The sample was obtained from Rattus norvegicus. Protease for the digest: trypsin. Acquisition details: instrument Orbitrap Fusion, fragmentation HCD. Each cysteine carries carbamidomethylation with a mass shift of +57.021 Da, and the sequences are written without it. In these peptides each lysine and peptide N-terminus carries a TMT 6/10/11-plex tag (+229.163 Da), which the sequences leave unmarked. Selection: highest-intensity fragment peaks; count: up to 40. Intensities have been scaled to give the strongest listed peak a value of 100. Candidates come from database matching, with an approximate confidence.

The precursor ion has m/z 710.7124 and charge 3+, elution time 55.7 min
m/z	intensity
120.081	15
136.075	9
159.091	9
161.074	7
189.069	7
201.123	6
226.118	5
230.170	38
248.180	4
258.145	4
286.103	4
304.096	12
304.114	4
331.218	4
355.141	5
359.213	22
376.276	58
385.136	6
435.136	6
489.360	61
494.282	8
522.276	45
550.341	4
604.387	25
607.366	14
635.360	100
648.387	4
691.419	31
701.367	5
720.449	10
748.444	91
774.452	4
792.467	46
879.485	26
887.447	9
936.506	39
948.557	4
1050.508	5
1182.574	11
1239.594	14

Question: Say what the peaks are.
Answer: 635.360 (b3); 748.444 (b4); 489.360 (y2); 376.276 (y1); 792.467 (y5); 522.276 (b2); 936.506 (b6); 230.170 (intact tag); 691.419 (y4); 879.485 (b5); 604.387 (y3); 359.213 (b1); 607.366 (a3); 1239.594 (b9); 304.096 (internal-GMD); 1182.574 (b8); 720.449 (a4); 136.075 (imm(Y)); 494.282 (a2); 189.069 (internal-MG); 161.074 (internal-MG-CO); 201.123 (internal-VT); 435.136 (internal-MGMD); 258.145 (internal-GVT); 774.452 (y5-H2O); 331.218 (a1); 286.103 (internal-TSD-H2O); 304.114 (internal-TSD); 948.557 (y7)

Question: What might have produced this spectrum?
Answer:
  EYLIMGMDGVTSDLK | 99%

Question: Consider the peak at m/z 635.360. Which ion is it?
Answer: m/z 635.360 represents b3, namely the first 3 residues (EYL), charge 1+.

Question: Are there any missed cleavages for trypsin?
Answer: Missed sites: 0.